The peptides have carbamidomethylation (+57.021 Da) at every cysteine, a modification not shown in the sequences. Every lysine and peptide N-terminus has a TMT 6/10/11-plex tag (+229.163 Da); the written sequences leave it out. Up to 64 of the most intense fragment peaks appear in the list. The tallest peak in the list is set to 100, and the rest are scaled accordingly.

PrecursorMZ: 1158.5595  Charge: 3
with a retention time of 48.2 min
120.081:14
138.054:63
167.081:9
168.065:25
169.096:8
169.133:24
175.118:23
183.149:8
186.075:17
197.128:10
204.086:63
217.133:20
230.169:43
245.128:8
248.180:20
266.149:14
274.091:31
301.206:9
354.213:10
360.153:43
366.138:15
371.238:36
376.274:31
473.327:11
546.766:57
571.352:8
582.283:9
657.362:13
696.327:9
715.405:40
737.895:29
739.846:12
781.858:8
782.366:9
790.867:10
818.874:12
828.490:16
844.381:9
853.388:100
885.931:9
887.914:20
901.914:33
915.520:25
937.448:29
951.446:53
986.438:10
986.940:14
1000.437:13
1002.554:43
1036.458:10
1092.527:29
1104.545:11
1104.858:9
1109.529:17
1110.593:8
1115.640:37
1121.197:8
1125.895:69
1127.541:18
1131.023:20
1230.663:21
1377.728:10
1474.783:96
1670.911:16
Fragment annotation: 175.12 -> y1 | 371.24 -> y3 | 571.35 -> y5 | 715.41 -> y7 | 828.49 -> y8 | 915.52 -> y9 | 1002.55 -> y10 | 1115.64 -> y11 | 1230.66 -> y12 | 1377.73 -> y13 | 1474.78 -> y14 | 737.90 -> y14++ | 1670.91 -> y16 | 1127.54 -> y23++ | 1092.53 -> b8 | 546.77 -> b8++ | 582.28 -> b9++ | 696.33 -> b13++ | 739.85 -> b14++ | 818.87 -> b16++ | 1000.44 -> b19++ | 354.21 -> y3-NH3 | 781.86 -> b15-NH3++ | 853.39 -> b17-H3PO4++ | 901.91 -> b18-H3PO4++ | 951.45 -> b19-H3PO4++ | 1131.02 -> b22-H3PO4++ | 1125.90 -> p-H3PO4+++ | 169.13 -> int. PV-CO | 197.13 -> int. PV | 217.13 -> int. PF-CO | 245.13 -> int. PF | 360.15 -> int. PFD | 120.08 -> Imm-F | 230.17 -> cleaved tag | 782.37 -> b15-NH3++ M+1
Proposed peptides: {"RGSSVTCDAGGGGSTGS[Phospho]PVPFDLSSIGSSLPVR": "tentative, 50%", "RGSSVTCDAGGGGSTGS[Phospho]PVPFDLSSLGSSLPVR": "tentative, 50%"}
The sequence fits with Ile and with Leu.

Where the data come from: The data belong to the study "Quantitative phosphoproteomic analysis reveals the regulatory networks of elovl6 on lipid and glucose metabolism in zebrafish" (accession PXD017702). Sample from Danio rerio. Experimental condition: material: liver; extract: IMAC phosphopeptide enrichment; tmt mix: wild type and elovl6 knockout livers. Cleaved with trypsin. The instrument was Q Exactive Plus, and the fragmentation method was HCD.